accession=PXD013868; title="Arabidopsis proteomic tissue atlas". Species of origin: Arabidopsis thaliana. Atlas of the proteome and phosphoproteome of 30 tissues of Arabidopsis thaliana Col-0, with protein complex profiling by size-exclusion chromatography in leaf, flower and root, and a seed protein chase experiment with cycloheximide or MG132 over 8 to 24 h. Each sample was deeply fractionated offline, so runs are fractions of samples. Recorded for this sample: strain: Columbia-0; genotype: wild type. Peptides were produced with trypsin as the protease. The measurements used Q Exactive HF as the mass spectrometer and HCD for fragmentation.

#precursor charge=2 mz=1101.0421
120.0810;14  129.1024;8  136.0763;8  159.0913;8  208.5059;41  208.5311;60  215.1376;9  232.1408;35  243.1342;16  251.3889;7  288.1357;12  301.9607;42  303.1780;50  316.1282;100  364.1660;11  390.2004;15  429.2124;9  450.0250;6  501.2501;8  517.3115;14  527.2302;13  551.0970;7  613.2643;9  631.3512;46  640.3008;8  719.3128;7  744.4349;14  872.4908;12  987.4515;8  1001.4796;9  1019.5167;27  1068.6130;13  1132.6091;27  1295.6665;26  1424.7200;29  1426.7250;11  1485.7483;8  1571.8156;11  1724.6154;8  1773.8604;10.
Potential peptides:
* WEISNFEYLM[Oxidation]QLNTLAGR - almost certain
Calculated mass: 2200.0623 Da
Precursor mass error: +3.3 ppm
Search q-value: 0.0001
Order not fixed by the main ion series: W1-E2, S4-F6, T14-L15, G17-R18
Peak assignments:
316.1282  b2
303.1780  y3
631.3512  y6
232.1408  y2
1424.7200  y12
1132.6091  y10
1019.5167  y9
1295.6665  y11
243.1342  int. EI
120.0810  imm. F
517.3115  y5
744.4349  y7
1068.6130  y10-CH4SO
288.1357  a2
872.4908  y8
215.1376  int. TL
613.2643  b5-NH3
429.2124  b3
136.0763  imm. Y
159.0913  imm. W